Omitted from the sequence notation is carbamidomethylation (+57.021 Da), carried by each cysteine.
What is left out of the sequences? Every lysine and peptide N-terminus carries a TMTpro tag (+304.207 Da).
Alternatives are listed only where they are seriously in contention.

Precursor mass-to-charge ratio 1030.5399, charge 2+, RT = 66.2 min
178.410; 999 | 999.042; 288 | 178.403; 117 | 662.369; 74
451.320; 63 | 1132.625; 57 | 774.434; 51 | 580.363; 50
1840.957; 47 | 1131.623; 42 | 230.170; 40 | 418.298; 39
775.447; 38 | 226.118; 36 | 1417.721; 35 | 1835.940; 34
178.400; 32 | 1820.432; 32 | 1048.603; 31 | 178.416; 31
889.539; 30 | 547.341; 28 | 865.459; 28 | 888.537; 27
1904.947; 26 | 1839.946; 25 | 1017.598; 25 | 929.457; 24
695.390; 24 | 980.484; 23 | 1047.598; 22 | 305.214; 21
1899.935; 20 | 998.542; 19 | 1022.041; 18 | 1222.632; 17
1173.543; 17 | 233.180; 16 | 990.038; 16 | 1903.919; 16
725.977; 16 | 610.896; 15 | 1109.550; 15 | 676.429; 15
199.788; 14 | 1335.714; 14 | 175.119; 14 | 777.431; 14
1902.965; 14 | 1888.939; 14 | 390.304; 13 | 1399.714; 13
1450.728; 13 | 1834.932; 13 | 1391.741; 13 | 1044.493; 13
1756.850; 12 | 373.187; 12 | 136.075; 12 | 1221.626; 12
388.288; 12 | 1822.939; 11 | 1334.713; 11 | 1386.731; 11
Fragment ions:
- 451.320: y1+
- 580.363: y2+
- 695.390: y3+
- 929.457: y5+
- 1044.493: y6+
- 418.298: b1+
- 547.341: b2+
- 662.369: b3+
- 775.447: b4+
- 888.537: b5+
- 1131.623: b7+
- 865.459: y5-CH4SO+
- 980.484: y6-CH4SO+
- 1221.626: y8-CH4SO+
- 1334.713: y9-CH4SO+
- 390.304: a1+
- 998.542: precursor-CH4SO++
- 305.214: intact tag
- 889.539: b5+ isotope
- 1132.625: b7+ isotope
- 1222.632: y8-CH4SO+ isotope
- 1335.714: y9-CH4SO+ isotope
Candidate sequences:
#1 LEDLLQDSM(ox)DEK (prob. 99%)
PTMs: oxidation on M9
Calculated monoisotopic mass: 2059.0640 Da
Cleavages seen: 10 of 11
Protein's organism: Homo sapiens
Neutral mass: 2059.065 Da
Residues whose order the peaks leave open: S8-M9

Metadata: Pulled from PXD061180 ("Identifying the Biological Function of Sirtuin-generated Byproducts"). Sample source (organism): Homo sapiens. Conditions of this sample: strain: HCT116; material: cell lysate; extract: soluble fraction after 48-58 °C heat gradient; multiplexed treatments: water control, O-acetyl-ADP-ribose, ADP-ribose, nicotinamide, NAD, AMP (1 mM each). Proteolysis: trypsin. MS/MS on Orbitrap Fusion Lumos, fragmentation by HCD.